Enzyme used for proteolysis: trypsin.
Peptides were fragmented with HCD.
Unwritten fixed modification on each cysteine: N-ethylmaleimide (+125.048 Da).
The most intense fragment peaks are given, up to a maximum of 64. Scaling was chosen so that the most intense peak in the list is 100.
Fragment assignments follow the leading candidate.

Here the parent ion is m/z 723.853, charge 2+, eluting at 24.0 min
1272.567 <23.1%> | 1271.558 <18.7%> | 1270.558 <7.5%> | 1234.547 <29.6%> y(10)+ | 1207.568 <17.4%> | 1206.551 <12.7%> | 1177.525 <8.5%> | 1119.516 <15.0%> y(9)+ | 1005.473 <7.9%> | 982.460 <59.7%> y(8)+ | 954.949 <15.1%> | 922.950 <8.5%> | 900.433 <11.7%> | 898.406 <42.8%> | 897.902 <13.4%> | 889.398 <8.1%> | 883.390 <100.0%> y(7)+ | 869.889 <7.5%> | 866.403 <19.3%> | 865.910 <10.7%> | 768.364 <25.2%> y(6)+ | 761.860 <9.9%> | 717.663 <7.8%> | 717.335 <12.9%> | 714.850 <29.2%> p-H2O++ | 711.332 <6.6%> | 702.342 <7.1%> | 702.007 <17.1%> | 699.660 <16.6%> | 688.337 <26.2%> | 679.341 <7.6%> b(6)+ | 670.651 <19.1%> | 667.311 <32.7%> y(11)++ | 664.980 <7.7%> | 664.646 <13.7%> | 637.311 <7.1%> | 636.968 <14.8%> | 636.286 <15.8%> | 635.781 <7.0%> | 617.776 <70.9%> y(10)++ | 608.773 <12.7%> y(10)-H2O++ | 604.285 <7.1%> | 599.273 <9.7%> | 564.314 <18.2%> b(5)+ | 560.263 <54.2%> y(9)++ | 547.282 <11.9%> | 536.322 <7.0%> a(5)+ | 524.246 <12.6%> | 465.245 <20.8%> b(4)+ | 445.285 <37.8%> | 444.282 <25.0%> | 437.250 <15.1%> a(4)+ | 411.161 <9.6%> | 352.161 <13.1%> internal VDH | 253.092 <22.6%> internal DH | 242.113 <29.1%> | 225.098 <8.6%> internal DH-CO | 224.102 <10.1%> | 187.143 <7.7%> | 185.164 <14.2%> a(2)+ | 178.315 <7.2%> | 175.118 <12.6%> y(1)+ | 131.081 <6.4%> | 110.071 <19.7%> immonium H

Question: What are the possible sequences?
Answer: IVDHVDSNTYQR, probability 0.99

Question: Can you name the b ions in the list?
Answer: b4, b5 and b6.

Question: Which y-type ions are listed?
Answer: y1, y6, y7, y8, y9, y10 and y11.

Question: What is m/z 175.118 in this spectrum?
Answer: The peak at m/z 175.118 is y(1)+: the last residue (R), charge 1+.

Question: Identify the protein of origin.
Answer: 26S proteasome regulatory subunit RPN1 (FGENESH: predicted gene_10.198, A0A0K3CM27, Rhodotorula toruloides), residues 264 to 275.